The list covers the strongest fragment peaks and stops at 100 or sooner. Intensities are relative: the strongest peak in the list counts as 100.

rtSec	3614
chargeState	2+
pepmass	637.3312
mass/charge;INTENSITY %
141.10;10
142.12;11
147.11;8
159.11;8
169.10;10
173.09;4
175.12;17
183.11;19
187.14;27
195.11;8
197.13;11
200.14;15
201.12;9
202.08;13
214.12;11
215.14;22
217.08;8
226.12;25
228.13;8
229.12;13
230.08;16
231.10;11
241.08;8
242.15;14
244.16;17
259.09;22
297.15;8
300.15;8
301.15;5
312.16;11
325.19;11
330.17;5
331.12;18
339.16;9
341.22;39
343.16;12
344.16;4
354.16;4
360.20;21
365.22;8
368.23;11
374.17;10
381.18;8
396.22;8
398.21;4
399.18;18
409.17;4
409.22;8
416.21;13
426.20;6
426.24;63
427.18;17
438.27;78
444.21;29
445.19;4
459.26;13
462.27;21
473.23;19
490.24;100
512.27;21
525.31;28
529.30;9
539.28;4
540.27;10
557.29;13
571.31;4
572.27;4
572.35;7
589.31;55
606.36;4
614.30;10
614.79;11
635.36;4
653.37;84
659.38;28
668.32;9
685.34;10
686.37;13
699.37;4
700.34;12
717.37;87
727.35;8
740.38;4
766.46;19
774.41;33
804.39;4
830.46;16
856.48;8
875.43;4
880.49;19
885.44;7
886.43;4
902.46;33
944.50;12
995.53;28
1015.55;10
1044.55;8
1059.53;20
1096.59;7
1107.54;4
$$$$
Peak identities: y1 (175.12), y4 (490.24), y5 (589.31), y6 (717.37), y7 (830.46), y8 (944.50), y9 (1059.53), b2 (215.14), b3 (330.17), b4 (444.21), b5 (557.29), b6 (685.34), y4-CH4SO (426.24), y5-CH4SO (525.31), y6-CH4SO (653.37), y6-NH3 (700.34), y7-CH4SO (766.46), y8-CH4SO (880.49), y9-CH4SO (995.53), y10-NH3^2 (572.27), b2-H2O (197.13), b3-H2O (312.16), b4-H2O (426.20), b4-NH3 (427.18), b5-H2O (539.28), b5-NH3 (540.27), b6-NH3 (668.32), a2 (187.14), a4 (416.21), a5 (529.30), int QVP (325.19), int TDN (331.12), int IQV (341.22), int DNI (343.16), int IQVP (438.27)
Likeliest peptide: LTDNIQVPM(ox)AR - high, 99%
PTMs: oxidation on M9
Elemental formula: C53H92N16O18S
Precursor mass error: -1.4 ppm
Matched intensity: 57%
Bond coverage: 7 of 10
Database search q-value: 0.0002
Source protein: AP-3 complex subunit beta (Ap3b2, A0ABK0LE23)
Position in protein: 534-544
Protein's organism: Rattus norvegicus
Observed mass: 1272.648 Da
Order not shown by the fragments: L1-T2, P8-A10

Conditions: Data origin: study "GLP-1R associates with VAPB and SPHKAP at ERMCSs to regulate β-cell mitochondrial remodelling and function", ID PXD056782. Origin (species): Rattus norvegicus. The peptides result from digestion with trypsin. Data were collected with HCD fragmentation on Q Exactive.